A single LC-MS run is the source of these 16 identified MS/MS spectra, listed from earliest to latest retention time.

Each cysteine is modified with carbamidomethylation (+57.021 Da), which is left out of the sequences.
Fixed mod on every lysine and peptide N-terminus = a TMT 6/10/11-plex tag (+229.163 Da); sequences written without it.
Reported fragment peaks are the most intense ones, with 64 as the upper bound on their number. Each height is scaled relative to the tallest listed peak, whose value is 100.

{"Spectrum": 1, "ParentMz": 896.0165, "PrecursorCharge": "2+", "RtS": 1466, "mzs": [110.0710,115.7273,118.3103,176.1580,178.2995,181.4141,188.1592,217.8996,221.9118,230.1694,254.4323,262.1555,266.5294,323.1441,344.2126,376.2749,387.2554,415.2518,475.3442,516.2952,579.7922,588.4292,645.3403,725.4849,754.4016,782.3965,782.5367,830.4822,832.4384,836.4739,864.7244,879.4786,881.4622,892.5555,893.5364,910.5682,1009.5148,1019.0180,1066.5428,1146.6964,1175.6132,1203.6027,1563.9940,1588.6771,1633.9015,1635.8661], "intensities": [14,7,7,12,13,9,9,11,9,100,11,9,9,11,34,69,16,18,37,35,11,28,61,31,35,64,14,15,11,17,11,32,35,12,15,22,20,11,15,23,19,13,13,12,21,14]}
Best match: NATEHVQGHLVK - very high, 99%
Formula: C73[13C]8H133N21[15N]2O22
Peak labels: H immonium at 110.07, whole tag at 230.17, int(QGH) at 323.14, b(1) at 344.21, y(1) at 376.27, a(2) at 387.26, b(2) at 415.25, y(2) at 475.34, b(3) at 516.30, y(3) at 588.43, b(4) at 645.34, y(4) at 725.48, a(5) at 754.40, b(5) at 782.40, b(6) at 881.46, y(6)-NH3 at 893.54, y(6) at 910.57, b(7) at 1009.51, b(8) at 1066.54, y(8) at 1146.70, a(9) at 1175.61, b(9) at 1203.60

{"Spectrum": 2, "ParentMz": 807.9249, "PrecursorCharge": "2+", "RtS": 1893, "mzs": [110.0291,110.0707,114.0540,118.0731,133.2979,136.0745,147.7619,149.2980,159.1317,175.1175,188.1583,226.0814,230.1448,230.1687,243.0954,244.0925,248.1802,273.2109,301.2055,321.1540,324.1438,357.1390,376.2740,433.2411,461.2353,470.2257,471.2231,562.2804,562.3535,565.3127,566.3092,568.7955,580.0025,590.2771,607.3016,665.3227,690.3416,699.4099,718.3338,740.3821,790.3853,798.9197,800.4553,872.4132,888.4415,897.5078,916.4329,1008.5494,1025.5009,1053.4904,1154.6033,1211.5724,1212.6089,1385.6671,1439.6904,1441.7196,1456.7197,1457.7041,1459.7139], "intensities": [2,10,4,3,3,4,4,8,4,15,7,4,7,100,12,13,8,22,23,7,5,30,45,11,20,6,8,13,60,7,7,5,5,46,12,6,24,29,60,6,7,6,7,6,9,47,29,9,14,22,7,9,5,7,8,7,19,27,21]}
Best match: ACEQPTHWK - very high, 99%
Formula: C66[13C]8H113N17[15N]2O19S
Peak labels: H immonium at 110.07, whole tag at 230.17, a(1) at 273.21, b(1) at 301.21, int(HW) at 324.14, y(1) at 376.27, a(2) at 433.24, b(2) at 461.24, a(3) at 562.28, y(2) at 562.35, b(3) at 590.28, a(4) at 690.34, y(3) at 699.41, b(4) at 718.33, precursor-H2O^2 at 798.92, y(4) at 800.46, a(6) at 888.44, y(5) at 897.51, b(6) at 916.43, a(7) at 1025.50, b(7) at 1053.49, y(7) at 1154.60

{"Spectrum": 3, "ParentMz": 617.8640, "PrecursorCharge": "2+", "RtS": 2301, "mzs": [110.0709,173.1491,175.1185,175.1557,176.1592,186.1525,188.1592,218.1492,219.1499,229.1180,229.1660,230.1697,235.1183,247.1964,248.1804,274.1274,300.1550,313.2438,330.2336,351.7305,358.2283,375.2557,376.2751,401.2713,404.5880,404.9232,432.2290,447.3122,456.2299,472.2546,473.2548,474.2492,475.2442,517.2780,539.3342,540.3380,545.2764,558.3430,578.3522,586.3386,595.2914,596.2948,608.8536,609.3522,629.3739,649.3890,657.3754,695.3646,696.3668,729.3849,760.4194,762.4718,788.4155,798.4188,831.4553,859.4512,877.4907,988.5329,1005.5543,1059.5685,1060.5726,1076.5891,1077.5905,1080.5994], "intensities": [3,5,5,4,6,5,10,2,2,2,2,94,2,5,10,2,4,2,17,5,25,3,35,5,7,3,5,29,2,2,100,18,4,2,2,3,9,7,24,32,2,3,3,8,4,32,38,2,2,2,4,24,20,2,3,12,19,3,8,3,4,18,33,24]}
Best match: QDIAMAK - very high, 99%
Formula: C48[13C]8H97N11[15N]2O15S
Peak labels: int(DI) at 229.12, whole tag at 230.17, int(DIA) at 300.16, a(1) at 330.23, b(1) at 358.23, y(1) at 376.28, y(2) at 447.31, b(2)-NH3 at 456.23, b(2) at 473.25, a(3) at 558.34, y(3) at 578.35, b(3) at 586.34, precursor-H2O^2 at 608.85, precursor-NH3^2 at 609.35, y(4) at 649.39, b(4) at 657.38, a(5) at 760.42, y(5) at 762.47, b(5) at 788.42, a(6) at 831.46, b(6) at 859.45

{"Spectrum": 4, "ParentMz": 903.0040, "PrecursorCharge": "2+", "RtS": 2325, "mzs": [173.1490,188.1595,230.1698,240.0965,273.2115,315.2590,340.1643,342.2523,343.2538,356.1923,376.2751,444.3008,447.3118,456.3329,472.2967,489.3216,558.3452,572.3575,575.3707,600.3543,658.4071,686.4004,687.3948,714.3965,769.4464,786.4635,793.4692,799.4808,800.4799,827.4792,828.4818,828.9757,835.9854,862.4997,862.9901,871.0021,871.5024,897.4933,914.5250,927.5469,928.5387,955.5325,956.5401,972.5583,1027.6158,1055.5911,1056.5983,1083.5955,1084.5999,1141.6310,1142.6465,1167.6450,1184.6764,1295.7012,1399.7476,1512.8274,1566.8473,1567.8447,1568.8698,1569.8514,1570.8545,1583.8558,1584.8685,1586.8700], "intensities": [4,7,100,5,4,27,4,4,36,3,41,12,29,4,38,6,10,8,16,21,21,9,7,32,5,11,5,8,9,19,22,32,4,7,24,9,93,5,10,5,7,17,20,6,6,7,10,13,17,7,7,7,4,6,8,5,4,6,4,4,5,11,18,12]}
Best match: LEQNLQQM(ox)QAK - very high, 99%
Formula: C71[13C]8H135N19[15N]2O24S
Peak labels: whole tag at 230.17, a(1) at 315.26, b(1) at 343.25, int(QNL) at 356.19, y(1) at 376.28, a(2) at 444.30, y(2) at 447.31, b(2) at 472.30, y(3)-NH3 at 558.35, a(3) at 572.36, y(3) at 575.37, b(3) at 600.35, y(4)-CH4SO at 658.41, a(4) at 686.40, b(4) at 714.40, y(5)-CH4SO at 786.46, a(5) at 799.48, b(5) at 827.48, precursor-CH4SO^2 at 871.00, y(6)-CH4SO at 914.53, a(6) at 927.55, b(6) at 955.53, b(6) iso1 at 956.54, b(7) at 1083.60

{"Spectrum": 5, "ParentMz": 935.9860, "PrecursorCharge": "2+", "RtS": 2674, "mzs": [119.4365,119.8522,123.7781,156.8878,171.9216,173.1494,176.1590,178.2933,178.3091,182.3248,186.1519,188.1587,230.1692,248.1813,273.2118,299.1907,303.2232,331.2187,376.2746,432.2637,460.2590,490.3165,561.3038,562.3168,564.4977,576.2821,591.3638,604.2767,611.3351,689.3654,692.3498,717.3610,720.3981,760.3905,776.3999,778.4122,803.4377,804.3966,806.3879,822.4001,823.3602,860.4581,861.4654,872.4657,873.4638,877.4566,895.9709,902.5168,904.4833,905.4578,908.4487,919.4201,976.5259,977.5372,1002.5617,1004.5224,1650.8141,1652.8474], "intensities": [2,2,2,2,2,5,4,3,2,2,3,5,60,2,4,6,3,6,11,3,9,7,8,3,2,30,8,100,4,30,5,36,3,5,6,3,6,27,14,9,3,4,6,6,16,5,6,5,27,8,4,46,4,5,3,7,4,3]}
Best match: TETMNVVM(ox)ETNK - high, 90%
Formula: C72[13C]8H137N17[15N]2O27S2
Peak labels: whole tag at 230.17, a(1) at 303.22, b(1) at 331.22, y(1) at 376.27, a(2) at 432.26, b(2) at 460.26, y(2) at 490.32, b(3) at 561.30, y(3) at 591.36, b(4) at 692.35, y(4) at 720.40, y(5)-CH4SO at 803.44, b(5) at 806.39, a(6) at 877.46, y(6)-CH4SO at 902.52, b(6) at 905.46, a(7) at 976.53, a(7) iso1 at 977.54, b(7) at 1004.52

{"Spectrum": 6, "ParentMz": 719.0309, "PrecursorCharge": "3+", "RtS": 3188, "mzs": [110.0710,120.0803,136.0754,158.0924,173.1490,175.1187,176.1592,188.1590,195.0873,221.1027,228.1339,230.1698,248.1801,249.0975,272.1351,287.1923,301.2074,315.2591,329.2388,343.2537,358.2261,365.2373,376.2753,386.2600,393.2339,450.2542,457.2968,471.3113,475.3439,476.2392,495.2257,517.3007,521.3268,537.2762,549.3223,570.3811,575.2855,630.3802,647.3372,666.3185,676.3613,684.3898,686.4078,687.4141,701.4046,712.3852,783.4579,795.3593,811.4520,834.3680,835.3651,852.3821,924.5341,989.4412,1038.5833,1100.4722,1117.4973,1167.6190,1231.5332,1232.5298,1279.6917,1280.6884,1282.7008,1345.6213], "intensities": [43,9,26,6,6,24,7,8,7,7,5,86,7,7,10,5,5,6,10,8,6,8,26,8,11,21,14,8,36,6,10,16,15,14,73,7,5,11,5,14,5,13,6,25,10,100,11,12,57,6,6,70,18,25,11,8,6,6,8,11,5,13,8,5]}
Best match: YGVYVINQHGEETFNR - very high, 99%
Formula: C94[13C]4H144N25[15N]O29
Peak labels: H immonium at 110.07, F immonium at 120.08, Y immonium at 136.08, y(1)-NH3 at 158.09, y(1) at 175.12, int(HG) at 195.09, int(IN) at 228.13, whole tag at 230.17, y(2)-NH3 at 272.14, a(1) at 365.24, b(1) at 393.23, b(2) at 450.25, y(8)^2 at 495.23, a(3) at 521.33, y(4) at 537.28, b(3) at 549.32, y(5) at 666.32, a(4) at 684.39, b(4) at 712.39, a(5) at 783.46, y(6) at 795.36, b(5) at 811.45, y(7)-H2O at 834.37, y(7)-H2O iso1 at 835.37, y(7) at 852.38, b(6) at 924.53, y(8) at 989.44, b(7) at 1038.58, y(9)-NH3 at 1100.47, y(9) at 1117.50, y(10) at 1231.53, y(10) iso1 at 1232.53

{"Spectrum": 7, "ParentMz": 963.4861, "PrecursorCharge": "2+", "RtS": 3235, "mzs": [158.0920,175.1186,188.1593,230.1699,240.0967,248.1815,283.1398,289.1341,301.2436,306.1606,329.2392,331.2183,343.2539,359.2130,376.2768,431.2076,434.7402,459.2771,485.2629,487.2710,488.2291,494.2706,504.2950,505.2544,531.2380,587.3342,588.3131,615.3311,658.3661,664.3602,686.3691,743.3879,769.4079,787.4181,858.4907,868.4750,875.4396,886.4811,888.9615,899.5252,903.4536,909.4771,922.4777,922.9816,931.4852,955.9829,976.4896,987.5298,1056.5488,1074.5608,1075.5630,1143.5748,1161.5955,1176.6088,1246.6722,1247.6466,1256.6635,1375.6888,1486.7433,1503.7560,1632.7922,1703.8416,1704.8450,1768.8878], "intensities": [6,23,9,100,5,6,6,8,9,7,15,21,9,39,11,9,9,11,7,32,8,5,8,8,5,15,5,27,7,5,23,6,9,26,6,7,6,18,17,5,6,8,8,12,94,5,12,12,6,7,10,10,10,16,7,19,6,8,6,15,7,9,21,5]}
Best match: EQQATVTSSIM(ox)QAMR - very high, 99%
Formula: C75[13C]4H137N22[15N]O28S2
Peak labels: y(1)-NH3 at 158.09, y(1) at 175.12, whole tag at 230.17, y(2)-NH3 at 289.13, y(2) at 306.16, a(1) at 331.22, b(1) at 359.21, a(2) at 459.28, b(2) at 487.27, y(4)-NH3 at 488.23, y(4) at 505.25, a(3) at 587.33, b(3) at 615.33, b(4) at 686.37, b(5)-H2O at 769.41, b(5) at 787.42, a(6) at 858.49, b(6)-H2O at 868.48, y(8)-CH4SO at 875.44, b(6) at 886.48, precursor-CH4SO^2 at 931.49, y(9)-CH4SO at 976.49, b(7) at 987.53, b(8)-H2O at 1056.55, b(8) at 1074.56, y(10)-CH4SO at 1075.56, b(9)-H2O at 1143.57, b(9) at 1161.60, y(11)-CH4SO at 1176.61, y(12)-CH4SO at 1247.65, b(10)-H2O at 1256.66, y(14)-CH4SO at 1503.76

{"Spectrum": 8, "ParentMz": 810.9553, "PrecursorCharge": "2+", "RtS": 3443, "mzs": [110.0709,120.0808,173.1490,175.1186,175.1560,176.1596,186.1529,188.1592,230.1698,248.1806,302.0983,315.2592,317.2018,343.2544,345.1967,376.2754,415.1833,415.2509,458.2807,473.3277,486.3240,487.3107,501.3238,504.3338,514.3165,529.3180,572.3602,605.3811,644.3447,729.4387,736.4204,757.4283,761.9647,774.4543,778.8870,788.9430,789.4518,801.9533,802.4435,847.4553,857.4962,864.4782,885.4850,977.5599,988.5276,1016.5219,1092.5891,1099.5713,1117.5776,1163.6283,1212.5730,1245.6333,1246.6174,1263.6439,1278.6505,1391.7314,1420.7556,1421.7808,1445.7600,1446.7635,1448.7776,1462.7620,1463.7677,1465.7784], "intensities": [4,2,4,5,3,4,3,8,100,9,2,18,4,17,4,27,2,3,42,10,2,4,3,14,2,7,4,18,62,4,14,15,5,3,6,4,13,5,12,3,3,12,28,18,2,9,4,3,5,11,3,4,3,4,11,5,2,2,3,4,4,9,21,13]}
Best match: IDADIQMTQK - very high, 99%
Formula: C64[13C]8H123N15[15N]2O22S
Peak labels: whole tag at 230.17, int(DAD) at 302.10, a(1) at 315.26, b(1) at 343.25, y(1) at 376.28, int(DADI) at 415.18, b(2) at 458.28, y(2)-H2O at 486.32, y(2)-NH3 at 487.31, a(3) at 501.32, y(2) at 504.33, b(3) at 529.32, y(3) at 605.38, b(4) at 644.34, a(5) at 729.44, y(4) at 736.42, b(5) at 757.43, precursor-H2O^2 at 801.95, precursor-NH3^2 at 802.44, y(5)-NH3 at 847.46, a(6) at 857.50, y(5) at 864.48, b(6) at 885.49, y(6) at 977.56, a(7) at 988.53, b(7) at 1016.52, y(7) at 1092.59, b(8)-H2O at 1099.57, b(8) at 1117.58, y(8) at 1163.63, b(9) at 1245.63, y(9) at 1278.65

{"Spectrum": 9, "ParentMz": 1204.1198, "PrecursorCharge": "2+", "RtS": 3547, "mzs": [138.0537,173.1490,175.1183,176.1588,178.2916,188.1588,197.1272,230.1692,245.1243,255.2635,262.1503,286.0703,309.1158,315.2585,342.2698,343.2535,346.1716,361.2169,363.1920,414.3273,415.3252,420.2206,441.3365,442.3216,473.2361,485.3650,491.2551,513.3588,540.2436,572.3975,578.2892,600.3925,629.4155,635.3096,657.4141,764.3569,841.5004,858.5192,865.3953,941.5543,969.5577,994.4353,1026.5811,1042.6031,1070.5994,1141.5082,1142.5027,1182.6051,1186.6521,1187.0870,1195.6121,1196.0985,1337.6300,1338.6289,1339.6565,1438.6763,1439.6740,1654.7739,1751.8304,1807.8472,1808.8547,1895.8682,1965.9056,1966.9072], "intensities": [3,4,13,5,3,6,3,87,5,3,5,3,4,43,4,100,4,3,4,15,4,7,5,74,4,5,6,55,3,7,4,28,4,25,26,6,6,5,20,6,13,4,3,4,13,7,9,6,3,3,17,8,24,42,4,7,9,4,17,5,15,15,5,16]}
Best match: LVASGPSQTPVFETEGSAGTSR - very high, 99%
Formula: C100[13C]4H168N27[15N]O37
Peak labels: y(1) at 175.12, int(PV) at 197.13, whole tag at 230.17, y(2)-NH3 at 245.12, y(2) at 262.15, a(1) at 315.26, b(1) at 343.25, y(3)-NH3 at 346.17, y(3) at 363.19, a(2) at 414.33, y(4) at 420.22, b(2) at 442.32, int(PVFE) at 473.24, a(3) at 485.37, y(5) at 491.26, b(3) at 513.36, a(4) at 572.40, y(6) at 578.29, b(4) at 600.39, a(5) at 629.42, y(7) at 635.31, b(5) at 657.41, y(8) at 764.36, b(7) at 841.50, y(9) at 865.40, a(8) at 941.55, b(8) at 969.56, y(10) at 994.44, a(9) at 1042.60, b(9) at 1070.60, y(11) at 1141.51, y(11) iso1 at 1142.50, precursor-NH3^2 at 1195.61, y(13) at 1337.63, y(14) at 1438.68, y(14) iso1 at 1439.67, y(18) at 1807.85, y(20) at 1965.91

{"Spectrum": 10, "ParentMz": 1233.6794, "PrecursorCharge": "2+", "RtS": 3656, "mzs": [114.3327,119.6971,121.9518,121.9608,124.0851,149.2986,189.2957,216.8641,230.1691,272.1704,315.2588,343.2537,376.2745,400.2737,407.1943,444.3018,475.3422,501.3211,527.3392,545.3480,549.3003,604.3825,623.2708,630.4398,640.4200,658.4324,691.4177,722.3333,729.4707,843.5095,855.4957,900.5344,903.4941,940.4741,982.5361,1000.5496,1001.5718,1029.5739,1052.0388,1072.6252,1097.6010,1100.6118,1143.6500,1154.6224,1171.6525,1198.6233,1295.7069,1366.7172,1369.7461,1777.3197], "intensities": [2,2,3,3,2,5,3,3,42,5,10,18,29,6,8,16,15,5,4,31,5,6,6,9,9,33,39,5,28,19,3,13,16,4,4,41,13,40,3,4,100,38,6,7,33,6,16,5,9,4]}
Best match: LTTLANGEAAPTPPPDSEVK - very high, 99%
Formula: C103[13C]8H182N24[15N]2O36
Peak labels: whole tag at 230.17, a(1) at 315.26, b(1) at 343.25, y(1) at 376.27, int(PPPD) at 407.19, b(2) at 444.30, y(2) at 475.34, b(3)-H2O at 527.34, b(3) at 545.35, y(3) at 604.38, a(4) at 630.44, b(4)-H2O at 640.42, b(4) at 658.43, y(4) at 691.42, b(5) at 729.47, b(6) at 843.51, b(7) at 900.53, y(6) at 903.49, y(7)-H2O at 982.54, y(7) at 1000.55, b(8) at 1029.57, y(8) at 1097.60, b(9) at 1100.61, a(10) at 1143.65, b(10)-NH3 at 1154.62, b(10) at 1171.65, y(10) at 1295.71, b(12) at 1369.75

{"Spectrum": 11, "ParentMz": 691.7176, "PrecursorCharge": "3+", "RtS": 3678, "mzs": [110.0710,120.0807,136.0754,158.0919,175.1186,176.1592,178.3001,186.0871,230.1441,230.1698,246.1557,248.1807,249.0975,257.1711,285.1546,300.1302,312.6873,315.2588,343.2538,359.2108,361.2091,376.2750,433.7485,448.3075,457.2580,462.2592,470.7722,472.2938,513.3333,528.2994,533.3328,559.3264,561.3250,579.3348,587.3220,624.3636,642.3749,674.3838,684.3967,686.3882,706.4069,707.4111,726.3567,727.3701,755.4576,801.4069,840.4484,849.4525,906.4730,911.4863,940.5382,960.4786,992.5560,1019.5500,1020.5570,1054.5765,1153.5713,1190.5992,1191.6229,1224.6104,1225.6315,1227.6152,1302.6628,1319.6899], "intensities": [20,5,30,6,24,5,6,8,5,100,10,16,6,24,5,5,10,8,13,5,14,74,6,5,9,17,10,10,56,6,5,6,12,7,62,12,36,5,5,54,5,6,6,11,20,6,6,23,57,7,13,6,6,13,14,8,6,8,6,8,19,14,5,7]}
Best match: IEDVYGLNGQIEHK - very high, 99%
Formula: C87[13C]8H151N21[15N]2O28
Peak labels: H immonium at 110.07, Y immonium at 136.08, int(GQ-CO) at 158.09, int(GQ) at 186.09, whole tag at 230.17, y(2)^2 at 257.17, int(GLN) at 285.15, int(NGQ) at 300.13, y(3)-H2O^2 at 312.69, a(1) at 315.26, b(1) at 343.25, y(1) at 376.28, y(5)-NH3^2 at 433.75, y(6)-NH3^2 at 462.26, y(6)^2 at 470.77, b(2) at 472.29, y(2) at 513.33, a(3) at 559.33, b(3) at 587.32, y(3)-H2O at 624.36, y(3) at 642.37, b(4) at 686.39, y(4) at 755.46, b(5) at 849.45, b(6) at 906.47, y(6) at 940.54, b(7) at 1019.55, b(7) iso1 at 1020.56, y(7) at 1054.58

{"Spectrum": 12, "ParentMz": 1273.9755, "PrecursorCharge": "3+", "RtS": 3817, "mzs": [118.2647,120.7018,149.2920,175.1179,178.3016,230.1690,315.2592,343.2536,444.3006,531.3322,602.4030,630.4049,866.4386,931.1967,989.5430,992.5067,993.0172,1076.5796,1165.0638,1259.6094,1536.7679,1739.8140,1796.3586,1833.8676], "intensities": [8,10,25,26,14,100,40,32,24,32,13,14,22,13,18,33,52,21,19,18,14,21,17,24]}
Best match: ITSVSTGNLCTEEQSPPPRPEAYPIPTQTYTR - high, 90%
Formula: C163[13C]4H264N43[15N]O56S
Peak labels: y(1) at 175.12, whole tag at 230.17, a(1) at 315.26, b(1) at 343.25, b(2) at 444.30, b(3) at 531.33, a(4) at 602.40, b(4) at 630.40, y(7) at 866.44, b(8) at 989.54, y(17)^2 at 992.51, y(17)^2 iso1 at 993.02, y(9) at 1076.58, y(13) at 1536.77

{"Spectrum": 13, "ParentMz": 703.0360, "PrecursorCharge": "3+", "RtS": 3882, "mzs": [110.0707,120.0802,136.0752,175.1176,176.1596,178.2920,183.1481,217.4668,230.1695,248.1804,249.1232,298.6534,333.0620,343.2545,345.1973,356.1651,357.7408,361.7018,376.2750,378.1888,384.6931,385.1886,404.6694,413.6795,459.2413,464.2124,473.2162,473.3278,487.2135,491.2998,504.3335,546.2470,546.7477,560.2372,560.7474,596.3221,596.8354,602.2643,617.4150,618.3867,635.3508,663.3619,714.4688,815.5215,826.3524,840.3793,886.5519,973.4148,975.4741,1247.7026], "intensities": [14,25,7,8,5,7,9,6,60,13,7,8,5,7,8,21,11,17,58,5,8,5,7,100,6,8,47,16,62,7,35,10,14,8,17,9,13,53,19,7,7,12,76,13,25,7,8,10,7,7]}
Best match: DNHDDFFTATPLQK - very high, 99%
Formula: C89[13C]8H145N21[15N]2O29
Peak labels: H immonium at 110.07, F immonium at 120.08, whole tag at 230.17, int(FT) at 249.12, b(3)^2 at 298.65, b(1) at 345.20, b(4)^2 at 356.17, y(4)^2 at 357.74, y(1) at 376.28, b(5)-H2O^2 at 404.67, b(5)^2 at 413.68, b(2) at 459.24, b(6)^2 at 487.21, y(2) at 504.33, b(7)^2 at 560.75, b(8)-H2O^2 at 602.26, y(3) at 617.42, y(4) at 714.47, y(5) at 815.52, b(5) at 826.35, y(6) at 886.55, b(6) at 973.41

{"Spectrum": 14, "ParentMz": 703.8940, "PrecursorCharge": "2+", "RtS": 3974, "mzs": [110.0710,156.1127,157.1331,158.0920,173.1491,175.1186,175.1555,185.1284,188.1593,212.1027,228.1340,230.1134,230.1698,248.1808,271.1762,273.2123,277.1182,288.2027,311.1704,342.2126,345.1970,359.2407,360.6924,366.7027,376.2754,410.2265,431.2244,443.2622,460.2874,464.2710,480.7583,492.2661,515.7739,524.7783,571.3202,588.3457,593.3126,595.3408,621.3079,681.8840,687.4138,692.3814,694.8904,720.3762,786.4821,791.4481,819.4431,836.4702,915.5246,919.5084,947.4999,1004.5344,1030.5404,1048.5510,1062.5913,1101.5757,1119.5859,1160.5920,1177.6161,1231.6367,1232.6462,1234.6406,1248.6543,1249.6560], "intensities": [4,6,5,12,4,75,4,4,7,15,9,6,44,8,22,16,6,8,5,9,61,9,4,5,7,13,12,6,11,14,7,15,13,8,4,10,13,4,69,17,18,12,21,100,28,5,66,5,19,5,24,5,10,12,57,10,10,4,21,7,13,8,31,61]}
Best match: DFEVVQTALR - very high, 99%
Formula: C60[13C]4H104N15[15N]O19
Peak labels: int(AL-CO) at 157.13, y(1)-NH3 at 158.09, y(1) at 175.12, int(AL) at 185.13, int(QT-H2O) at 212.10, int(VQ) at 228.13, int(QT) at 230.11, whole tag at 230.17, y(2)-NH3 at 271.18, int(FE) at 277.12, y(2) at 288.20, y(3)-NH3 at 342.21, b(1) at 345.20, y(3) at 359.24, y(4)-NH3 at 443.26, y(4) at 460.29, a(2) at 464.27, b(2) at 492.27, y(5)-NH3 at 571.32, y(5) at 588.35, a(3) at 593.31, b(3) at 621.31, y(6) at 687.41, a(4) at 692.38, precursor-H2O^2 at 694.89, b(4) at 720.38, y(7) at 786.48, a(5) at 791.45, b(5) at 819.44, y(8) at 915.52, a(6) at 919.51, b(6) at 947.50, b(7)-H2O at 1030.54, b(7) at 1048.55, y(9) at 1062.59, b(8)-H2O at 1101.58, b(8) at 1119.59

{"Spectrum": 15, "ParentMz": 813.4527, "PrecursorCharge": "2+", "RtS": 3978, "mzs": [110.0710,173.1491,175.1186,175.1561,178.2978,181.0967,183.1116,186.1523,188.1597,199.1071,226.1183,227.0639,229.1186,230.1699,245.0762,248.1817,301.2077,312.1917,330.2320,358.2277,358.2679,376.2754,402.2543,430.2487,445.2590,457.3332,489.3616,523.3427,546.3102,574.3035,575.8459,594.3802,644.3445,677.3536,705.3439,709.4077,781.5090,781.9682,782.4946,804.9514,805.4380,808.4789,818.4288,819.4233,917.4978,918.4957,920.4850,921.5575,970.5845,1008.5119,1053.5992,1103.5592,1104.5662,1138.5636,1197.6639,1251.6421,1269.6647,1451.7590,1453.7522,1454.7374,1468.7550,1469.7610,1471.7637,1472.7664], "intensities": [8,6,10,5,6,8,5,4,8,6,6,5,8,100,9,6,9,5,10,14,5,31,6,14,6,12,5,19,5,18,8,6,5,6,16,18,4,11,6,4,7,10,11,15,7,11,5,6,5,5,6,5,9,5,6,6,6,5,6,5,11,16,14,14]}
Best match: QSEMLVGEFK - very high, 99%
Formula: C67[13C]8H122N14[15N]2O21S
Peak labels: whole tag at 230.17, a(1) at 330.23, b(1) at 358.23, y(1)-H2O at 358.27, y(1) at 376.28, b(2) at 445.26, y(2) at 523.34, a(3) at 546.31, b(3) at 574.30, b(4) at 705.34, y(4) at 709.41, y(5) at 808.48, b(5) at 818.43, b(6) at 917.50, y(6) at 921.56, b(8) at 1103.56, y(9)-NH3 at 1251.64

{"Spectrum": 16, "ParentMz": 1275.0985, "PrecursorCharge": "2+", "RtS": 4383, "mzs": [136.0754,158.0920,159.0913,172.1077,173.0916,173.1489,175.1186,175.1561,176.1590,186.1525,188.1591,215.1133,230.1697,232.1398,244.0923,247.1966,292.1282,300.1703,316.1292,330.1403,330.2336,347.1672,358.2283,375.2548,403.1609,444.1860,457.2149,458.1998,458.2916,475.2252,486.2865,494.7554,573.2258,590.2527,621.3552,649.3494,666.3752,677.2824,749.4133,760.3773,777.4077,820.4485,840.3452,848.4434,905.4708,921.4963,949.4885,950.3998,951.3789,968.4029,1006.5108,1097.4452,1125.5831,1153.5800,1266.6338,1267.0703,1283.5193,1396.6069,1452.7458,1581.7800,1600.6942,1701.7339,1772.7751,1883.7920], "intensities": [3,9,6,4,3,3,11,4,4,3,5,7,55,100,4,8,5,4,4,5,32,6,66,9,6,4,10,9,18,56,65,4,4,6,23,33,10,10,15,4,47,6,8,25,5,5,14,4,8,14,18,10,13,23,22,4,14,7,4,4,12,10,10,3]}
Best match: QQYQATGFLWEQYSDQDGR - very high, 99%
Formula: C110[13C]4H162N29[15N]O37
Peak labels: Y immonium at 136.08, y(1)-NH3 at 158.09, W immonium at 159.09, int(AT) at 173.09, y(1) at 175.12, y(2)-NH3 at 215.11, whole tag at 230.17, y(2) at 232.14, int(DQ) at 244.09, int(QY) at 292.13, int(LW) at 300.17, int(WE) at 316.13, y(3)-NH3 at 330.14, a(1) at 330.23, y(3) at 347.17, b(1) at 358.23, int(WEQ) at 444.19, y(4)-H2O at 457.21, y(4)-NH3 at 458.20, a(2) at 458.29, y(4) at 475.23, b(2) at 486.29, y(5)-NH3 at 573.23, y(5) at 590.25, a(3) at 621.36, b(3) at 649.35, y(6) at 677.28, a(4) at 749.41, b(4)-NH3 at 760.38, b(4) at 777.41, a(5) at 820.45, y(7) at 840.35, b(5) at 848.44, a(6) at 921.50, b(6) at 949.49, y(8)-H2O at 950.40, y(8)-NH3 at 951.38, y(8) at 968.40, b(7) at 1006.51, y(9) at 1097.45, a(8) at 1125.58, b(8) at 1153.58, y(10) at 1283.52, y(11) at 1396.61, b(10) at 1452.75, b(11) at 1581.78, y(13) at 1600.69, y(14) at 1701.73, y(15) at 1772.78

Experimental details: The study's record names Homo sapiens and Mus musculus. The study identifies ubiquitination substrates of the E3 ligase TRIM2 with ubiquitin-specific proximity labelling and TMT proteomics in transfected HEK293-T cells, maps TMEM106B ubiquitination sites and interactors, and profiles the full proteome of wild type versus TRIM2/TRIM3 double knockout mouse stem cell-derived neurons. Sample details: method: TMT isobaric labelling, high pH reversed-phase fractionation, nanoLC-MS/MS DDA; fraction: fraction 11. Proteins were proteolysed with trypsin. Fragmentation was carried out by HCD.